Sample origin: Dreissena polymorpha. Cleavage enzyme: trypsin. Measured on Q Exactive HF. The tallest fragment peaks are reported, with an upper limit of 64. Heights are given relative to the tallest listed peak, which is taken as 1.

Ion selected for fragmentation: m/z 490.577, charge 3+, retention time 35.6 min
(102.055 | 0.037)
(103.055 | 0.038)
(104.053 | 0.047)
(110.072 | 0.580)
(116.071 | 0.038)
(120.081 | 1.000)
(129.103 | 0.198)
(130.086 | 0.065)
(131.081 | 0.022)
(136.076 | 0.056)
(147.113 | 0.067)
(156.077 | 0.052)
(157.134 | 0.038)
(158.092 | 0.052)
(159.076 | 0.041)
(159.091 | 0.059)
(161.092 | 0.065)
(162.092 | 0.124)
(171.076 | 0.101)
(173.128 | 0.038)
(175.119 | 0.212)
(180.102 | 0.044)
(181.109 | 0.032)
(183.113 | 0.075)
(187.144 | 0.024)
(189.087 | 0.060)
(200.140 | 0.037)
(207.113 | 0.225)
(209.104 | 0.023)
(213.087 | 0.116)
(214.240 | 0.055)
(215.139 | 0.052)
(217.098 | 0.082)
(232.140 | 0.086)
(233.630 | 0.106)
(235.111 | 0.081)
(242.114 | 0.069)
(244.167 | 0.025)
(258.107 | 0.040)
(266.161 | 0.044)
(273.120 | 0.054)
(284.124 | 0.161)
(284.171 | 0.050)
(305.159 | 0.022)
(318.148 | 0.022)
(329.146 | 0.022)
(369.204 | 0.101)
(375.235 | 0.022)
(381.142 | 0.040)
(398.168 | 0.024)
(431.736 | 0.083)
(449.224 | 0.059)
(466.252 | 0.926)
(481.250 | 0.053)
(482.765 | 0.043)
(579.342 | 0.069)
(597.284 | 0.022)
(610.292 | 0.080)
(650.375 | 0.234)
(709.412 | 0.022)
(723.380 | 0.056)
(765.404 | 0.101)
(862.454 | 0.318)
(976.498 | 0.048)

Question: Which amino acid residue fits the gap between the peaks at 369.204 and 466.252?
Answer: The gap is 97.048, which matches proline (P), residue mass 97.053.

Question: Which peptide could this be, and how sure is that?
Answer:
1. FSTSANPDAIPHGR (confident)

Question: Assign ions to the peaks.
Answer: 175.119 y1 | 232.140 y2 | 369.204 y3 | 466.252 y4 | 233.630 y4(2+) | 579.342 y5 | 650.375 y6 | 765.404 y7 | 862.454 y8 | 431.736 y8(2+) | 976.498 y9 | 235.111 b2 | 158.092 y1-NH3 | 449.224 y4-NH3 | 217.098 b2-H2O | 318.148 b3-H2O | 207.113 a2 | 131.081 int. SA-CO | 159.076 int. SA | 161.092 int. ST-CO | 171.076 int. ST-H2O | 189.087 int. ST | 213.087 int. PD | 273.120 int. SAN | 284.124 int. PDA | 398.168 int. ANPD | 110.072 Imm-H | 120.081 Imm-F

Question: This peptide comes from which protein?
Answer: EGF-like domain-containing protein (DPMN_152553, A0A9D4J7F9), residues 63 to 76.

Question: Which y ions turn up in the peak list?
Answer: y1, y2, y3, y4, y5, y6, y7, y8 and y9.

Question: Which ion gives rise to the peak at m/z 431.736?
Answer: At m/z 431.736: y8(2+), corresponding to the last 8 residues (PDAIPHGR), charge 2+.

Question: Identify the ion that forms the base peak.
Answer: The m/z 120.081 peak is Imm-F, meaning the immonium ion of phenylalanine.